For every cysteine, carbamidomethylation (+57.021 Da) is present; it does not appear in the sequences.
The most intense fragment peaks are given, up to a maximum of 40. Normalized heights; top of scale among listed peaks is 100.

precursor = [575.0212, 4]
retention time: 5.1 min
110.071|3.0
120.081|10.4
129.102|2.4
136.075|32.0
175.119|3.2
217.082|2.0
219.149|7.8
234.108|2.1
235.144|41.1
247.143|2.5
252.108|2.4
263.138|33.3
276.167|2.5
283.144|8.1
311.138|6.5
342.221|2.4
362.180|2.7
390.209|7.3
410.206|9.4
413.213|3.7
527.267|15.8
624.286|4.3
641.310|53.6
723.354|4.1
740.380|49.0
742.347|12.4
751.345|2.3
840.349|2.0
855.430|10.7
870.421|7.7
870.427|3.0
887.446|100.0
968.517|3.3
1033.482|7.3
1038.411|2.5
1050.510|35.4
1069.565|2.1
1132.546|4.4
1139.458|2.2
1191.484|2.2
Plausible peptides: {"KHDEDGGTTDTATILSNQHEK": "90%"}
Elemental formula: C93H149N29O39
Calculated mass: 2296.0567 Da
Error: -0.5 ppm
Matched intensity: 9%
Observed mass: 2296.056 Da
Residues the ladder does not order: K1-T8, T9-A12, S16-Q18, H19-K21
Peak identities: 110.071 -> imm H, 129.102 -> y1-18, 413.213 -> y3, 742.347 -> y6, 840.349 -> b8, 855.430 -> y7, 968.517 -> y8, 1038.411 -> b10-18, 1069.565 -> y9, 1139.458 -> b11-18

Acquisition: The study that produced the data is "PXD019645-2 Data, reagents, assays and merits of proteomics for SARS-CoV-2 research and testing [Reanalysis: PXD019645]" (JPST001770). Digestion was done with trypsin. Spectra were acquired on Orbitrap Fusion Lumos.